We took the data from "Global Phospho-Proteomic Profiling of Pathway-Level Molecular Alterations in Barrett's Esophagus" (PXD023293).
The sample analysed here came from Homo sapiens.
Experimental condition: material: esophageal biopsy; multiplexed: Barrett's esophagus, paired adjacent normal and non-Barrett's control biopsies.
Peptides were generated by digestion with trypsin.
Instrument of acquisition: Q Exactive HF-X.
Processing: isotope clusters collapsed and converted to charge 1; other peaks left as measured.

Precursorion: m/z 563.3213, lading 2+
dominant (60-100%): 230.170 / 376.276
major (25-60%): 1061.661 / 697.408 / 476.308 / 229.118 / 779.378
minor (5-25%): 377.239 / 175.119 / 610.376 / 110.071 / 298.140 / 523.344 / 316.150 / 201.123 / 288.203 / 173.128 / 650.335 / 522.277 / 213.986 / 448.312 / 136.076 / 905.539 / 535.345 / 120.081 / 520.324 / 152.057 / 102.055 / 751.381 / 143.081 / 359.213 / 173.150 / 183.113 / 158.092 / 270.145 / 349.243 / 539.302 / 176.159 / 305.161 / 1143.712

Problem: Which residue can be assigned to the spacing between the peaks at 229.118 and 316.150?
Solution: A residue mass of 87.032, that of serine (S), matches the observed gap of 87.032.

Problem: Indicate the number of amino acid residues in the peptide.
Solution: It has 8 residues.

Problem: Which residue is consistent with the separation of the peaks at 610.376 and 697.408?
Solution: The two peaks differ by 87.032; this matches serine (S), residue mass 87.032.

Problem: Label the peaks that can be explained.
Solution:
376.276: y1+
523.344: y2+
610.376: y3+
697.408: y4+
229.118: b2+
316.150: b3+
298.140: b3-H2O+
201.123: a2+
120.081: imm(F)
230.170: cleaved tag

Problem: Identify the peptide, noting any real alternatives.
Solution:
1. IDSLSSFK[TMT6plex] (confidence 0.99)

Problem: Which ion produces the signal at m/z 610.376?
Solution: m/z 610.376 = y3+; the last 3 residues (SFK), charge 1+.

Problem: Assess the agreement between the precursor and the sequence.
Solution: We calculate m/z 563.3213, so the error is 0.0 ppm.